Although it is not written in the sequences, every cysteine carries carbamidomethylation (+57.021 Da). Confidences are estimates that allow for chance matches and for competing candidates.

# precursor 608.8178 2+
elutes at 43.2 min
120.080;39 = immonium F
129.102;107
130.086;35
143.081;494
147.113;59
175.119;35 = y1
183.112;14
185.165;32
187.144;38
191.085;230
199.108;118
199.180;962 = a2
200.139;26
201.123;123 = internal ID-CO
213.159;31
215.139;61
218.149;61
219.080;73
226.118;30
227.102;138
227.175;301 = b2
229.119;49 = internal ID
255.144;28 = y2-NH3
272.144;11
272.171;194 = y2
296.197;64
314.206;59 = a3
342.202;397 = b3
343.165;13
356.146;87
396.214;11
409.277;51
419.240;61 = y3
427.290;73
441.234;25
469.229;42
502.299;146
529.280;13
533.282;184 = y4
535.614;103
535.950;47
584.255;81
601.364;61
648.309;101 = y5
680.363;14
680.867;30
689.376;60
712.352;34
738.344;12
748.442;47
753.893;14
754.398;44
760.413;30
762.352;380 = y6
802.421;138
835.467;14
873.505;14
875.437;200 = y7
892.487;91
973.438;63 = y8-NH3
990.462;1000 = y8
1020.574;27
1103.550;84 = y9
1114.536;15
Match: IIDINDNFPR
Confidence: 0.99
Mods: none
Precursor error: -3.1 ppm
Bond coverage: 9 of 9
Measured neutral mass: 1215.621 Da
Order taken from the database: none
Likely co-fragmented peptide: SMPEELDKGSFVGNIAK [z=3] - 147.11 (y1), 218.15 (y2), 219.08 (b2), 502.30 (y5), 601.36 (y6), 835.47 (y8), 892.49 (y9)

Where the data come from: Sample species: Homo sapiens. MS/MS fragmentation: HCD.